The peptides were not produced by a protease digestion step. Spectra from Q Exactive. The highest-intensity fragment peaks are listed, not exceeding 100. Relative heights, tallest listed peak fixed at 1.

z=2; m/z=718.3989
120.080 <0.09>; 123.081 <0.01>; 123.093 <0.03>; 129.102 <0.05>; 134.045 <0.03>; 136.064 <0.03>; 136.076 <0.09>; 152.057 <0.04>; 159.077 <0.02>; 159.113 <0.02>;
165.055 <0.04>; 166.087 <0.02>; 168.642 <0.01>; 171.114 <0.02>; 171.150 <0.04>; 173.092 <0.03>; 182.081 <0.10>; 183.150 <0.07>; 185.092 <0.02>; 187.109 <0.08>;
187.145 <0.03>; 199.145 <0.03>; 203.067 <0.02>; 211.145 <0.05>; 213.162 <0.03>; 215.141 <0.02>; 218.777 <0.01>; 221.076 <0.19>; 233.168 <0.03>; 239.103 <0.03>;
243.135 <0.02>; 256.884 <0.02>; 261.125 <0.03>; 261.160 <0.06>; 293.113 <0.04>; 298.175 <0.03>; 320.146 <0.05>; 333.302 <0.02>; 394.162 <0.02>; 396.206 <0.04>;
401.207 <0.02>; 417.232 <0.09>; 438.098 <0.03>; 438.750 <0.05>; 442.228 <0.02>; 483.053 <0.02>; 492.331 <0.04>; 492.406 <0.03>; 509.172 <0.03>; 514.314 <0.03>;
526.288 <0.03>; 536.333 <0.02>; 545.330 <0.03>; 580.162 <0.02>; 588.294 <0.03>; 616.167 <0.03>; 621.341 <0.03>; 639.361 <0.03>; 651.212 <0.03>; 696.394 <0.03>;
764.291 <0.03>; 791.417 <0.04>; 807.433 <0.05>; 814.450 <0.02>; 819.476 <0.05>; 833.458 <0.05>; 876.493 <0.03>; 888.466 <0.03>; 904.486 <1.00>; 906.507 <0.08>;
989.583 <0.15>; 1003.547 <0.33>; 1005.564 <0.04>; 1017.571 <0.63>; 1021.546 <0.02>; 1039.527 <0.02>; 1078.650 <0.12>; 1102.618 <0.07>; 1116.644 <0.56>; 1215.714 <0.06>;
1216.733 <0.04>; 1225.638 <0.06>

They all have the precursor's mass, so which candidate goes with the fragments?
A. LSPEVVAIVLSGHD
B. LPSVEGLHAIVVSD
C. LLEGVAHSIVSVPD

Select B (LPSVEGLHAIVVSD).

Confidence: 99%
What each peak is:
y_1	134.045
internal SV-CO	159.113
internal GL	171.114
internal VV-CO	171.150
a_2	183.150
internal PS	185.092
internal SV	187.109
internal VV	199.145
y_2-H2O	203.067
b_2	211.145
internal IV	213.162
y_2	221.076
b_3	298.175
y_3	320.146
y_4-H2O	401.207
b_8^2	417.232
b_5	526.288
b_7	696.394
b_8	833.458
a_9	876.493
b_9	904.486
a_10	989.583
b_10	1017.571
y_10-H2O	1021.546
y_10	1039.527
b_11	1116.644
b_12	1215.714
y_12	1225.638